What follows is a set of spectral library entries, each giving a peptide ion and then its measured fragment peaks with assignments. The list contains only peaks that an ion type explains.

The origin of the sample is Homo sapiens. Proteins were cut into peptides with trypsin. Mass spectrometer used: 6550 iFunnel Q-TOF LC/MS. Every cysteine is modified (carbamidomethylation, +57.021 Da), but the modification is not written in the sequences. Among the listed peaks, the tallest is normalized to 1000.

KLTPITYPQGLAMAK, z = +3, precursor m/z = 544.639
mz:129.1013 int:84 "y1-H2O"
mz:136.0750 int:841 "immonium Y"
mz:197.1285 int:96 "LT-H2O internal"
mz:215.1380 int:97 "LT internal"
mz:242.1828 int:136 "b2"
mz:312.1935 int:96 "LTP internal"
mz:318.7029 int:85 "b6-H2O++"
mz:343.2332 int:115 "b3"
mz:399.7115 int:112 "y8-NH3++"
mz:400.7337 int:77 "b7-NH3++"
mz:402.2142 int:95 "y4-H2O"
mz:408.2262 int:1000 "y8++"
mz:409.2382 int:63 "b7++"
mz:440.2818 int:80 "b4"
mz:533.3114 int:78 "y5"
mz:553.3641 int:181 "b5"
mz:590.3318 int:208 "y6"
mz:636.4037 int:334 "b6-H2O"
mz:654.4175 int:216 "b6"
mz:701.3589 int:108 "y7-NH3"
mz:718.4051 int:108 "y7"
mz:799.4662 int:100 "b7-H2O"
mz:815.4417 int:378 "y8"
mz:817.4772 int:410 "b7"
Match confidence: 90%

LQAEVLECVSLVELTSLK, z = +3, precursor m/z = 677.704
mz:102.0538 int:894 "immonium E"
mz:260.1991 int:309 "y2"
mz:313.1881 int:354 "b3"
mz:448.2760 int:668 "y4"
mz:541.2922 int:718 "b5"
mz:654.3822 int:297 "b6"
mz:690.3968 int:405 "y6"
mz:783.4207 int:622 "b7"
mz:789.4714 int:1000 "y7"
mz:902.5550 int:662 "y8"
mz:989.5849 int:735 "y9"
Match confidence: 99%